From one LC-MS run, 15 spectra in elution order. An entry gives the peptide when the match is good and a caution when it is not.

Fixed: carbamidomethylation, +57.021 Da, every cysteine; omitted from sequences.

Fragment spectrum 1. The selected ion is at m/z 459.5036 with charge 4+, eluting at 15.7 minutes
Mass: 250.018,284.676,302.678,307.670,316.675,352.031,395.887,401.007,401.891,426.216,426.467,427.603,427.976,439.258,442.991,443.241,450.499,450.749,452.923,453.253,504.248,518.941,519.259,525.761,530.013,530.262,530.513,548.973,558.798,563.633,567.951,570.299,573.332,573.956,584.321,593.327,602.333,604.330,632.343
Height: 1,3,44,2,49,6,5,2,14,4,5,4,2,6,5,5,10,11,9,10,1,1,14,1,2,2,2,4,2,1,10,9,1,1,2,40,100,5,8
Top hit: KVSM[Oxidation]GLPTTGSVEEKKK
Estimated probability: 0.60
Other candidates: none
Observed mass: 1833.985 Da
Fragment assignments:
307.670 → b6-H2O^2
316.675 → b6^2
401.891 → y11^3
519.259 → b5
563.633 → b16^3
593.327 → y11-H2O^2
602.333 → y11^2
632.343 → b6

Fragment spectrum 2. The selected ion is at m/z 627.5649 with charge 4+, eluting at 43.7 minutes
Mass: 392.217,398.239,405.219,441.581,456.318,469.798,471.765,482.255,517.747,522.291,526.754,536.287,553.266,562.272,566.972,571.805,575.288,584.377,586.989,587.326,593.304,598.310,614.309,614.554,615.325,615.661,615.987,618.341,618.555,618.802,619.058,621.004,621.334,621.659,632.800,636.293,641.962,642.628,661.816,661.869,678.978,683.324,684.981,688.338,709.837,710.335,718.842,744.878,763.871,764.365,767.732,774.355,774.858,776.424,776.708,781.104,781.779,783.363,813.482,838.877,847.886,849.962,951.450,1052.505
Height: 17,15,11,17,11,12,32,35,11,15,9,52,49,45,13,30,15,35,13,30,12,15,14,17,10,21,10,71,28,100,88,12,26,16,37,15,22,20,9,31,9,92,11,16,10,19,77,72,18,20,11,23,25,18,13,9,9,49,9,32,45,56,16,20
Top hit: KITLQTQEEATDADM[Oxidation]RDVRASL
Estimated probability: 0.90
Other candidates: none
Modified residues: oxidation on M15
Calculated monoisotopic mass: 2506.2333 Da
Explained intensity: 41%
Observed mass: 2506.230 Da
Fragment assignments:
398.239 → b7-H2O^2
456.318 → b4
471.765 → b8^2
482.255 → y8^2
536.287 → b9^2
571.805 → b10^2
575.288 → y10^2
584.377 → b5
632.800 → y11^2
641.962 → y17^3
683.324 → y12^2
709.837 → y13-H2O^2
710.335 → y13-NH3^2
718.842 → y13^2
763.871 → b14-H2O^2
764.365 → b14-NH3^2
774.355 → y14-H2O^2
774.858 → y14-NH3^2
783.363 → y14^2
813.482 → b7
838.877 → y15-H2O^2
847.886 → y15^2

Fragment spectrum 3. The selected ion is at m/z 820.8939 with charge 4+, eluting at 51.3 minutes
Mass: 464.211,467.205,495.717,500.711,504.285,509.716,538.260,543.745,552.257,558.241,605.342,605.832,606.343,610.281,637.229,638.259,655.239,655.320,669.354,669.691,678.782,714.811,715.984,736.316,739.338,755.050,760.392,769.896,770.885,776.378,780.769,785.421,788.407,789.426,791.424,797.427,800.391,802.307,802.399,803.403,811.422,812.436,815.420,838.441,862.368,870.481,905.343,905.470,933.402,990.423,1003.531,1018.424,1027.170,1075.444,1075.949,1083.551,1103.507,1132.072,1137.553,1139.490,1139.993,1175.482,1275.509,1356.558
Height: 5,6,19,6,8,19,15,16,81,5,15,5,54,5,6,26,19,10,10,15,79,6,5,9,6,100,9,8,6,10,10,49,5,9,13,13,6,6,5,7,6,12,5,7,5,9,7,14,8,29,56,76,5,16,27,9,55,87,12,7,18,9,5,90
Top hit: SDEGARECIPCPVGTITVSTPKGTSGPSRTY
Estimated probability: 0.60
Other candidates: none
Observed mass: 3279.546 Da
Fragment assignments:
500.711 → b9-H2O^2
509.716 → b9^2
558.241 → b10^2
638.259 → b11^2
669.354 → y20^3
669.691 → y20^3 M+1
736.316 → b13^2
755.050 → y22^3
769.896 → y15^2
905.343 → b8
905.470 → y18^2
1003.531 → y20^2
1018.424 → b9
1083.551 → y21^2
1132.072 → y22^2
1275.509 → b11

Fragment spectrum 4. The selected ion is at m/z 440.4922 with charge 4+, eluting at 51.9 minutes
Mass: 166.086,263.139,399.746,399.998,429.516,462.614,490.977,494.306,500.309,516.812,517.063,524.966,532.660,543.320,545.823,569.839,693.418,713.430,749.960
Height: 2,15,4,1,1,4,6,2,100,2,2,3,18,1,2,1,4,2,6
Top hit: DAKPEQLERLRQLY
Estimated probability: 0.60
Other candidates: none
Observed mass: 1757.940 Da
Fragment assignments:
524.966 → y12^3
545.823 → y8^2

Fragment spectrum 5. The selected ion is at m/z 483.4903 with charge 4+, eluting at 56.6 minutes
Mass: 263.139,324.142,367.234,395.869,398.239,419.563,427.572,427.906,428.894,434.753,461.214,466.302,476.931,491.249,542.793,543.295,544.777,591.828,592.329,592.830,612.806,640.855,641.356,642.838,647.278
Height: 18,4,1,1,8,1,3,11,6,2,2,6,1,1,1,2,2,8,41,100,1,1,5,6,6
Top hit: DRFRGVLDEPVGEGTHF
Estimated probability: 0.90
Other candidates: none
Modified residues: none
Calculated monoisotopic mass: 1929.9333 Da
Explained intensity: 11%
Observed mass: 1929.932 Da
Fragment assignments:
324.142 → y6^2
395.869 → b10^3
428.894 → b11^3
461.214 → y4
544.777 → b9^2
642.838 → b11^2
647.278 → y6

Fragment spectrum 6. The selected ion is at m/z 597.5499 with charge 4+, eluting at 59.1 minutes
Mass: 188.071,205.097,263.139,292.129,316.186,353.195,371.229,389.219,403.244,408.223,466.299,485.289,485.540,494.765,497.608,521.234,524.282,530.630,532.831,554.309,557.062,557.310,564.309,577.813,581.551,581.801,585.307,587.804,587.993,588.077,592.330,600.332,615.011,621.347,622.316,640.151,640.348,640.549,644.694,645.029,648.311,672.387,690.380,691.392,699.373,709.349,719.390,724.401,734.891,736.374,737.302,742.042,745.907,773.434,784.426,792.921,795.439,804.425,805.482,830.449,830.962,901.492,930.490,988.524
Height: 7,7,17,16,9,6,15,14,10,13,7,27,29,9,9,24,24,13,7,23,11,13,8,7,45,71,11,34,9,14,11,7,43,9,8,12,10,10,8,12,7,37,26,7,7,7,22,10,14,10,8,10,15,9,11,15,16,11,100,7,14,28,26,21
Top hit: RWGDM[Oxidation]SAVAKDIPESVRKYY
Estimated probability: 0.90
Other candidates: none
Modified residues: oxidation on M5
Calculated monoisotopic mass: 2386.1740 Da
Explained intensity: 16%
Observed mass: 2386.170 Da
Fragment assignments:
408.223 → y6^2
577.813 → y9^2
581.551 → precursor-CH4SO^4
581.801 → precursor-CH4SO^4 M+1
699.373 → y11^2
734.891 → y12^2
784.426 → y13^2

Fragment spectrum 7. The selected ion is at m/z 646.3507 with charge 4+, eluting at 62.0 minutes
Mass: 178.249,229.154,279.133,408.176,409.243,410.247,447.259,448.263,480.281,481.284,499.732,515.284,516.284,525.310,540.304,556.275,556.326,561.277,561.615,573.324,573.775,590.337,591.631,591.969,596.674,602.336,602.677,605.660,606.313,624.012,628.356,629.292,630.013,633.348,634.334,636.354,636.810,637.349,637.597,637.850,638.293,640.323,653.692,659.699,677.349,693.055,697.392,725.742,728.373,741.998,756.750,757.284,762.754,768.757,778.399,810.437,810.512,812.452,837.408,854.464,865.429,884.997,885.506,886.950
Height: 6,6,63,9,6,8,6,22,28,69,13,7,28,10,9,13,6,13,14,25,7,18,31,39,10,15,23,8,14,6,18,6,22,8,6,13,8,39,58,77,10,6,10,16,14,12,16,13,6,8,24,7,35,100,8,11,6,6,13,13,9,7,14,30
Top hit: GKKSKLGFTVYPSPQVSTAVVEPY
Estimated probability: 0.90
Other candidates: none
Modified residues: none
Calculated monoisotopic mass: 2581.3792 Da
Explained intensity: 26%
Observed mass: 2581.374 Da
Fragment assignments:
279.133 → y2
408.176 → y3
540.304 → b15^3
573.324 → b16^3
602.336 → b17^3
606.313 → y5
659.699 → b19^3
677.349 → y6
697.392 → b13^2
725.742 → b21^3
768.757 → b22^3
778.399 → y7
865.429 → y8

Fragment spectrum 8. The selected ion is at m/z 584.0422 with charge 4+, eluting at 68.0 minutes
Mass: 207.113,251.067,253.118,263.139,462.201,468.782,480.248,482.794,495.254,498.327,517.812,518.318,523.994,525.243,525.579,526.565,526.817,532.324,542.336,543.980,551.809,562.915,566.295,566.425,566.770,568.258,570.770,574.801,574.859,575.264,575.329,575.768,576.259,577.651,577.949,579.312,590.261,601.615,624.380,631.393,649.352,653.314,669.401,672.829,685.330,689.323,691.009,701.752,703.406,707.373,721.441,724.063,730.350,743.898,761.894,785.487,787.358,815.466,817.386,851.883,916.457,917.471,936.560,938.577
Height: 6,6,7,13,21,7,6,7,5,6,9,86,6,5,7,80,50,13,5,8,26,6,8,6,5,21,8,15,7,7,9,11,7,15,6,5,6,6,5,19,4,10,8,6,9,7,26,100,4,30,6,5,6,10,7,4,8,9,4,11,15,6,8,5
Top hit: KERLPDDM[Oxidation]LTENDEVRLPF
Estimated probability: 0.90
Other candidates: none
Modified residues: oxidation on M8
Calculated monoisotopic mass: 2332.1369 Da
Explained intensity: 17%
Observed mass: 2332.140 Da
Fragment assignments:
263.139 → y2
495.254 → y8^2
525.243 → b13^3
525.579 → b13^3 M+1
532.324 → y4
568.258 → b14^3
624.380 → b5
631.393 → y5
653.314 → b16^3
672.829 → b11^2
691.009 → b17^3
787.358 → b13^2
851.883 → b14^2

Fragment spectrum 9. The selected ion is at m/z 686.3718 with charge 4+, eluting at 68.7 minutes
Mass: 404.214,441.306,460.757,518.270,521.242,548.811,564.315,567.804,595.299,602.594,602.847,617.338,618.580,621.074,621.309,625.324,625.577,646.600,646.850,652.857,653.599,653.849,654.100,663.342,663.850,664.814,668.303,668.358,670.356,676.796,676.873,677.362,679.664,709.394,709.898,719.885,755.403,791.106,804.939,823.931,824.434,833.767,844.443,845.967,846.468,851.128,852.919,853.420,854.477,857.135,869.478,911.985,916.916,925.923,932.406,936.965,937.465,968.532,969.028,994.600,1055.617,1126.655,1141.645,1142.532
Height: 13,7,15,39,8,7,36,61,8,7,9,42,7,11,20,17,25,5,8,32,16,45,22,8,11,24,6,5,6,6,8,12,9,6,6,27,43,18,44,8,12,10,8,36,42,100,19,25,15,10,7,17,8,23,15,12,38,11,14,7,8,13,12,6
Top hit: HGRQNTLLDVVAINDSGGVKQASHLL
Estimated probability: 0.90
Other candidates: none
Modified residues: none
Calculated monoisotopic mass: 2741.4573 Da
Explained intensity: 43%
Observed mass: 2741.458 Da
Fragment assignments:
404.214 → b7^2
460.757 → b8^2
518.270 → b9^2
548.811 → y11^2
567.804 → b10^2
617.338 → b11^2
652.857 → b12^2
663.342 → y13^2
663.850 → y13^2 M+1
709.394 → b13^2
709.898 → b13^2 M+1
719.885 → y14^2
755.403 → y15^2
804.939 → y16^2
823.931 → b15^2
824.434 → b15^2 M+1
845.967 → y17-NH3^2
846.468 → y17-NH3^2 M+1
854.477 → y17^2
911.985 → y18^2
968.532 → y19^2
969.028 → y19^2 M+1

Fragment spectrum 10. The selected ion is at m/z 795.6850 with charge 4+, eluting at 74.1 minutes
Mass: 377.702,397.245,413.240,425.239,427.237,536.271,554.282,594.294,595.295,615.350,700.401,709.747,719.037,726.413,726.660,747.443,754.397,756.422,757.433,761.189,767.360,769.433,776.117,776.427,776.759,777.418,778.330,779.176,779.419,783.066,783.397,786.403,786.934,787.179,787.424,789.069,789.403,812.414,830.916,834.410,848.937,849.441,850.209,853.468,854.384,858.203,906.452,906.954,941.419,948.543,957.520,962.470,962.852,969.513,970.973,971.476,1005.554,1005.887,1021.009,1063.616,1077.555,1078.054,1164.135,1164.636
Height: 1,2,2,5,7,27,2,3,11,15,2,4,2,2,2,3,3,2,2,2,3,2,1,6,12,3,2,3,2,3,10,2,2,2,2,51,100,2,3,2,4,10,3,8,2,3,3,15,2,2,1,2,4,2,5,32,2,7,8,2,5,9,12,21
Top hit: FGVKANHVPVIAQLRPGIVELSSGADTEKF
Estimated probability: 0.90
Other candidates: none
Modified residues: none
Calculated monoisotopic mass: 3178.7139 Da
Explained intensity: 20%
Observed mass: 3178.711 Da
Fragment assignments:
377.702 → b7^2
427.237 → b8^2
754.397 → b7
767.360 → y7
776.117 → b22^3
776.427 → y22^3
776.759 → y22^3 M+1
853.468 → b8
854.384 → y8
941.419 → y9
962.852 → b28^3
1005.554 → b29^3
1005.887 → b29^3 M+1
1063.616 → b20^2
1164.135 → y22^2
1164.636 → y22^2 M+1

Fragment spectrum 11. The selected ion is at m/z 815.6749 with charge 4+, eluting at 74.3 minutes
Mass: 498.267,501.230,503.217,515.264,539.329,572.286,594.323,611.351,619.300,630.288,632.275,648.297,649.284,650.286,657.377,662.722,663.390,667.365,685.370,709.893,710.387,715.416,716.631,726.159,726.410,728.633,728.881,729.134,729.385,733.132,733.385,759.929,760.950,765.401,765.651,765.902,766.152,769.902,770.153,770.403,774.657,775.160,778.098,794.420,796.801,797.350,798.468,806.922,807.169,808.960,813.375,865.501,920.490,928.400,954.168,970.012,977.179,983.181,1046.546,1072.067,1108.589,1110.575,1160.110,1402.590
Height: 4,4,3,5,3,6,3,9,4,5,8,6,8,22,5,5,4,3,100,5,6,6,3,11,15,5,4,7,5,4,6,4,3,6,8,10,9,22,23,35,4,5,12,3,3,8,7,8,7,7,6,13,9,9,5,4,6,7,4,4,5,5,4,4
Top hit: KVGAPARVGAVAPEDVVIKAGGTGMDPSQTSFF
Estimated probability: 0.90
Other candidates: none
Modified residues: none
Calculated monoisotopic mass: 3258.6707 Da
Explained intensity: 18%
Observed mass: 3258.670 Da
Fragment assignments:
501.230 → y4
539.329 → b12^2
662.722 → b21^3
663.390 → b7-NH3
709.893 → b15^2
715.416 → b23^3
778.098 → b25^3
808.960 → b17^2
813.375 → y7
865.501 → b18^2
920.490 → b29^3
928.400 → y8
954.168 → b30^3
983.181 → b31^3
1402.590 → y14

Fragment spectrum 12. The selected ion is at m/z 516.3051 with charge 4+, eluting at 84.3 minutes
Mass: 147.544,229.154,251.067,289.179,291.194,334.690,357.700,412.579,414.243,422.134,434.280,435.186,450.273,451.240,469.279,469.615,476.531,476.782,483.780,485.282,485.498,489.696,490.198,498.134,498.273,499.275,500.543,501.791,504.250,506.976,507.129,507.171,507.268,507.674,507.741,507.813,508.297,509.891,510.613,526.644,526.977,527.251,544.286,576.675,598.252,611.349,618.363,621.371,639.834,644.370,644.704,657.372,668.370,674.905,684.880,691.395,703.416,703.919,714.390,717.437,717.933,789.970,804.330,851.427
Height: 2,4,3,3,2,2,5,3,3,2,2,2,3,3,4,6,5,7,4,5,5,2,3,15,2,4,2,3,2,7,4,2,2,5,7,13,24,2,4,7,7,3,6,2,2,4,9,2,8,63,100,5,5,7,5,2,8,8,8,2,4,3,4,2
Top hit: RTGVAPVLRGVEIGLAHGFL
Estimated probability: 0.90
Other candidates: none
Modified residues: none
Calculated monoisotopic mass: 2061.1847 Da
Explained intensity: 58%
Observed mass: 2061.191 Da
Fragment assignments:
357.700 → y7^2
412.579 → b12^3
414.243 → b4
450.273 → b13^3
469.279 → b14^3
469.615 → b14^3 M+1
485.282 → b5
506.976 → b15^3
526.644 → y15^3
526.977 → y15^3 M+1
544.286 → y5
618.363 → b12^2
644.370 → b19^3
644.704 → b19^3 M+1
657.372 → y6
674.905 → b13^2
691.395 → y13^2
703.416 → b14^2
703.919 → b14^2 M+1
714.390 → y7

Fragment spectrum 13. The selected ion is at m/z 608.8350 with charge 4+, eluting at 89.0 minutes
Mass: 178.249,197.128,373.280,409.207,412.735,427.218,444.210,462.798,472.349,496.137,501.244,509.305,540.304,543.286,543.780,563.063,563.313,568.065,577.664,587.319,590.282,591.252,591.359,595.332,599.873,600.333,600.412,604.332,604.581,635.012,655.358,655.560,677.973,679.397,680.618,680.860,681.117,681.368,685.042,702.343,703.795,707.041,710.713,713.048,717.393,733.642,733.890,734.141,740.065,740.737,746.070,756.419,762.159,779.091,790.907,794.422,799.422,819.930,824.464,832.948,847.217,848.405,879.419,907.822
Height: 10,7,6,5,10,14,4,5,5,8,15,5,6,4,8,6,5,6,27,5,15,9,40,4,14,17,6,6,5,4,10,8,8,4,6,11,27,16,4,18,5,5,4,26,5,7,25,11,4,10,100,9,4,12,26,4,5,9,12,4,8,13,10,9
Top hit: PVVSFGDIGKAAKGLLGGDKPTGTF
Estimated probability: 0.90
Other candidates: none
Modified residues: none
Calculated monoisotopic mass: 2431.3111 Da
Explained intensity: 34%
Observed mass: 2431.311 Da
Fragment assignments:
197.128 → b2
577.664 → y18^3
587.319 → b6
604.332 → precursor-H2O^4
604.581 → precursor-NH3^4
635.012 → y20^3
681.368 → y14^2
702.343 → b7
713.048 → y22^3
746.070 → y23^3
756.419 → b24^3
779.091 → y24^3
879.419 → y9

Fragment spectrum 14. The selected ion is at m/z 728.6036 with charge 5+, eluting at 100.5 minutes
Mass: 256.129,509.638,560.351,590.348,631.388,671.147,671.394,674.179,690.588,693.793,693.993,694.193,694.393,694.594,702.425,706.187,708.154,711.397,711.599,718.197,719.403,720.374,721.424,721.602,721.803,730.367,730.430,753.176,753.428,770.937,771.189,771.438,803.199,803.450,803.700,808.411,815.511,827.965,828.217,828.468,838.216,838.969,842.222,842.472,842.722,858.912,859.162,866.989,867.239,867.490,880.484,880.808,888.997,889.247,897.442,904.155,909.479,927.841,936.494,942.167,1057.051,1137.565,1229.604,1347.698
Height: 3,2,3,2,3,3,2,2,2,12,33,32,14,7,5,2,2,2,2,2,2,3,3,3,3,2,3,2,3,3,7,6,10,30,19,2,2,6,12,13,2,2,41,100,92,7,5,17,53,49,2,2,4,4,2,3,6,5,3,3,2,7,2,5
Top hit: SSVGVEAEAEKVNKLISELEGKNLAEVIAAGRSKL
Estimated probability: 0.90
Other candidates: none
Modified residues: none
Calculated monoisotopic mass: 3637.9891 Da
Explained intensity: 19%
Observed mass: 3637.982 Da
Fragment assignments:
256.129 → b3-H2O
509.638 → y15^3
560.351 → y5
590.348 → y17^3
631.388 → y6
671.394 → y13^2
693.793 → y33^5
693.993 → y33^5 M+1
694.193 → y33^5 M+2
694.393 → y33^5 M+3
702.425 → y7
815.511 → y8
828.468 → y16^2
942.167 → b27^3
1057.051 → b20^2

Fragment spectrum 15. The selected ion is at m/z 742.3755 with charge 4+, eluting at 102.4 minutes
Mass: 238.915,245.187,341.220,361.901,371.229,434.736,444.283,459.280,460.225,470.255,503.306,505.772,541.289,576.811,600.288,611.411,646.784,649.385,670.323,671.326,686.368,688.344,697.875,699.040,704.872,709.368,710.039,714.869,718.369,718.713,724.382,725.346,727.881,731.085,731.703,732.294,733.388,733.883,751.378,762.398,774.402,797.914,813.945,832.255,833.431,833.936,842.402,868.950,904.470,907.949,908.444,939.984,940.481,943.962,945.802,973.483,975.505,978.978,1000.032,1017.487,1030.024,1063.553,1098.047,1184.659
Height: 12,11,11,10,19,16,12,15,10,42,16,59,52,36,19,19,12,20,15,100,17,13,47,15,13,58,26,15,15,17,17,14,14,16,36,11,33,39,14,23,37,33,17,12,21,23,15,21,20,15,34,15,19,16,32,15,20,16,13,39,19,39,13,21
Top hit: AARAAEVGAAAAAAELEAAAAAAGDAGADSAQLL
Estimated probability: 0.90
Other candidates: none
Modified residues: none
Calculated monoisotopic mass: 2965.4741 Da
Explained intensity: 43%
Observed mass: 2965.473 Da
Fragment assignments:
245.187 → y2
434.736 → b10^2
444.283 → y4
470.255 → b11^2
505.772 → b12^2
541.289 → b13^2
576.811 → b14^2
697.875 → b16^2
709.368 → b8-NH3
762.398 → b17^2
774.402 → y8
797.914 → b18^2
833.431 → b19^2
833.936 → b19^2 M+1
868.950 → b20^2
904.470 → b21^2
939.984 → b22^2
940.481 → b22^2 M+1
975.505 → b23^2
1017.487 → y11
1063.553 → b13-H2O

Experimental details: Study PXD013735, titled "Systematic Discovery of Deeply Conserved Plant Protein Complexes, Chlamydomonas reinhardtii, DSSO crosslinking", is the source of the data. The sample was obtained from Chlamydomonas reinhardtii. The enzyme used for digestion was chymotrypsin. How were the spectra acquired? On Orbitrap Fusion Lumos, using CID.